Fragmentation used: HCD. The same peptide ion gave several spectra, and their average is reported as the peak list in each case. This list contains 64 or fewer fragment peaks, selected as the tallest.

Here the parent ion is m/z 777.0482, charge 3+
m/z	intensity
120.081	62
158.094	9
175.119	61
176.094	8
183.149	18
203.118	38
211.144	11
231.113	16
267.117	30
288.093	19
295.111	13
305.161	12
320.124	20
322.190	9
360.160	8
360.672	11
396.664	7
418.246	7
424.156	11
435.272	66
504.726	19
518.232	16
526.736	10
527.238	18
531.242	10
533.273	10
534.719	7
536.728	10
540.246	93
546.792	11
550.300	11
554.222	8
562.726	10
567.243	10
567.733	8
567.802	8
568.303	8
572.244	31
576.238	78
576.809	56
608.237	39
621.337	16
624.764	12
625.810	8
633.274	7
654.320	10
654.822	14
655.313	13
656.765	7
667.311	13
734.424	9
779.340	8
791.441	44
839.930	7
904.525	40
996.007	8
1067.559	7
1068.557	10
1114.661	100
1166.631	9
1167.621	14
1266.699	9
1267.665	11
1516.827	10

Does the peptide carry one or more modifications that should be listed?
The answer is yes: oxidation on M1 and a potassium ion in place of a proton on D11.

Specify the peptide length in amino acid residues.
The peptide has 21 residues.

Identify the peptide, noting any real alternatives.
  M(ox)FENITAAPADPILGLADLFR + a potassium ion in place of a proton (+37.956 Da) (site open) (0.99)

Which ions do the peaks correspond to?
y(1) 175.12
y(2) 322.19
y(3) 435.27
y(4) 550.30
y(5) 621.34
y(6) 734.42
y(7) 791.44
y(8) 904.53
y(10) 1114.66
y(11) 1267.67
y(16)++ 839.93
b(2) 295.11
b(3) 424.16
y(1)-NH3 158.09
y(2)-NH3 305.16
y(3)-NH3 418.25
y(4)-NH3 533.27
y(11)-NH3++ 625.81
b(2)-CH4SO 231.11
b(3)-CH4SO 360.16
b(5)-H2O 633.27
a(2) 267.12
int PI-CO 183.15
int PI 211.14
imm. F 120.08

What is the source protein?
Aspartate aminotransferase (aspC, P00509), residues 1 to 21.